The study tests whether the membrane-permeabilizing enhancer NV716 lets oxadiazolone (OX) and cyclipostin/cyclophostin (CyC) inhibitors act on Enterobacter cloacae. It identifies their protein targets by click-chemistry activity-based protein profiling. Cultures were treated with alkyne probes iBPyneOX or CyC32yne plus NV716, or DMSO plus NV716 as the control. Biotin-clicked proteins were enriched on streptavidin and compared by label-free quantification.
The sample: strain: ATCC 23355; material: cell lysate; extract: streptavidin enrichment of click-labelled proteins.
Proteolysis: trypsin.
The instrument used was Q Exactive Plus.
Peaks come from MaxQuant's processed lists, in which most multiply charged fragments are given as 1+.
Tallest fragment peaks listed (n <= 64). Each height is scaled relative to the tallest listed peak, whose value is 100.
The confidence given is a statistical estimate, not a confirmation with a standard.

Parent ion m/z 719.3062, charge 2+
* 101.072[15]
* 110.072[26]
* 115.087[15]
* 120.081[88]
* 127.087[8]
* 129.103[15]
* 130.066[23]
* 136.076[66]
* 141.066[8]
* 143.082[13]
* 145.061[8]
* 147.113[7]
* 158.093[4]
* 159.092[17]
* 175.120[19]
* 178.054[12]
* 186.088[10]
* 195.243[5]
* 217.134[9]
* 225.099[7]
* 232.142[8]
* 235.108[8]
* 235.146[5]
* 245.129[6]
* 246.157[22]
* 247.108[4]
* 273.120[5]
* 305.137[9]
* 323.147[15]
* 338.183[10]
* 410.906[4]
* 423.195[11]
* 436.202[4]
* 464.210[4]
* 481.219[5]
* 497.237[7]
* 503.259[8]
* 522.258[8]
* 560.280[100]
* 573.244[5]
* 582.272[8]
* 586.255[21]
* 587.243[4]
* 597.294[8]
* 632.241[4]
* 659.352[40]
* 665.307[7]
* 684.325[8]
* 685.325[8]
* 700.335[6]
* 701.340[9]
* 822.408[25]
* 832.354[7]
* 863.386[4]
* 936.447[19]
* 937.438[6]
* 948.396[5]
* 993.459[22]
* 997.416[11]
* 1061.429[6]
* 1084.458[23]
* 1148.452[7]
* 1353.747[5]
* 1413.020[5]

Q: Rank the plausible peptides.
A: AAFSNDM[Oxidation]VYM[Oxidation]EK
Chance of being right: 99%

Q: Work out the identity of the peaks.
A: a2 (115.087), imm F (120.081), y1-H2O (129.103), imm Y (136.076), b2 (143.082), y1 (147.113), y3 (423.195), y4-CH4SO (522.258), y4 (586.255), y5 (685.325), y6 (832.354), b9-H2O (997.416), y8 (1061.429), y9-CH4SO (1084.458), y9 (1148.452)

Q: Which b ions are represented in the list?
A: b2.

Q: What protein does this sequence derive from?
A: Biotin carboxylase (accC, A0A144GKI1), residues 191 to 202; it is shared, with other genes numbering 1.